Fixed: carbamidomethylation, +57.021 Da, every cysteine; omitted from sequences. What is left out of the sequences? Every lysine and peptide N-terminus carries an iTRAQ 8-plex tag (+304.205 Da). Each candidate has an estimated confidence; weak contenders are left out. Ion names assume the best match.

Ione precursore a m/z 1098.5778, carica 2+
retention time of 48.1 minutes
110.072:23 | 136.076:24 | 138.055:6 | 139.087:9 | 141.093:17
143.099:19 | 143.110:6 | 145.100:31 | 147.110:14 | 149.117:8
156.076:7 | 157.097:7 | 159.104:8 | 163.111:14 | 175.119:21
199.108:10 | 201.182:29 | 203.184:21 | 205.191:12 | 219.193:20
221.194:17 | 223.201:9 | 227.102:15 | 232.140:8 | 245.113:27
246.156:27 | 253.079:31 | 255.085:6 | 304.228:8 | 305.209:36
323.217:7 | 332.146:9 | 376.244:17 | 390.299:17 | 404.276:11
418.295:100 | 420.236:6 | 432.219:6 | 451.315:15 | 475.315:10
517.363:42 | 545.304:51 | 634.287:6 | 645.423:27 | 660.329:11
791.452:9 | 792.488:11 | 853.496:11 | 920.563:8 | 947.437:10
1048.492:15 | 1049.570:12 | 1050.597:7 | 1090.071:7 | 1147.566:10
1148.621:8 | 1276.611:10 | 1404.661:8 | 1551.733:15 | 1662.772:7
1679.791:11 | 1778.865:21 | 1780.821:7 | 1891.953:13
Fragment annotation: y1 (175.119); y2 (246.156); y4 (432.219); y5 (545.304); y6 (660.329); y9 (947.437); y10 (1048.492); y11 (1147.566); y12 (1276.611); y13 (1404.661); y14 (1551.733); y15 (1679.791); y16 (1778.865); b1 (418.295); b2 (517.363); b3 (645.423); b4 (792.488); b5 (920.563); y15-NH3 (1662.772); a1 (390.299); precursor-NH3^2 (1090.071)
First choice: IVQFQEVTGTEDLGEAR
Conf.: firm, 99%
Alternative assignments: none
Modified residues: only the fixed ones; Elemental formula: C88[13C]7H154N25[15N]O33; Theoretical neutral mass: 2195.1377 Da; Explained intensity: 43%; Protein: Putative FAS-associated factor 2-like (C7M84_010877, A0A423T2Z7); Species: Penaeus vannamei; Measured neutral mass: 2195.141 Da

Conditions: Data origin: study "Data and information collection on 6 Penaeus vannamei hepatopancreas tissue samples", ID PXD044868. Species of origin: Penaeus vannamei. Experimental condition: material: hepatopancreas; treatment: white spot syndrome virus infection; time: 12 h post infection. The protease used was trypsin. Spectra from Q Exactive HF.